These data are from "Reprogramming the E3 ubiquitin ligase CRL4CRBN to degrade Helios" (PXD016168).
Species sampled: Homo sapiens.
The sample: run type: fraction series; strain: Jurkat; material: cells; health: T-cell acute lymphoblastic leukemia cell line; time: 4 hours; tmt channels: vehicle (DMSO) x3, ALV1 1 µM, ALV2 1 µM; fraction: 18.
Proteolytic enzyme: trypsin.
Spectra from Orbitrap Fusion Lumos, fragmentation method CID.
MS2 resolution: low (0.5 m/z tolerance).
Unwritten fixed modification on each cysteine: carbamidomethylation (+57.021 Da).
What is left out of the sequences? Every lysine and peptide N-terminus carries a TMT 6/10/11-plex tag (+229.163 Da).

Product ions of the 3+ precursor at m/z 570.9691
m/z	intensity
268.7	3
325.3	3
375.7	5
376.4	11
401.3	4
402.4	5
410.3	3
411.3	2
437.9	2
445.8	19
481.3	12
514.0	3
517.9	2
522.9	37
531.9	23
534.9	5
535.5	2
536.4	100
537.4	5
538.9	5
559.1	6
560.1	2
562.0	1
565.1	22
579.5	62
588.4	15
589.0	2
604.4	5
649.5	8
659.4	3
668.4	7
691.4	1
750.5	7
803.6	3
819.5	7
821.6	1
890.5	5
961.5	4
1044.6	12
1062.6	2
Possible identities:
1) GEGMSQAATICK	0.99
PTMs: only the fixed ones
Molecular formula: C65[13C]8H125N17[15N]2O23S2
Precursor mass error: +0.5 ppm
Share of listed intensity explained: 92%
Protein: Fumarylacetoacetase (FAH, P16930)
Organism: Homo sapiens
Annotated peaks:
  376.4 y1
  536.4 y2
  268.7 y2^2
  649.5 y3
  325.3 y3^2
  750.5 y4
  375.7 y4^2
  821.6 y5
  604.4 b4
  691.4 b5
  819.5 b6
  410.3 b6^2
  890.5 b7
  445.8 b7^2
  961.5 b8
  481.3 b8^2
  1062.6 b9
  531.9 b9^2
  588.4 b10^2
  668.4 b11^2
  803.6 y5-H2O
  401.3 b6-H2O^2
  1044.6 b9-H2O
  522.9 b9-H2O^2
  579.5 b10-H2O^2
  659.4 b11-H2O^2
  565.1 precursor-H2O^3
  537.4 y2 isotope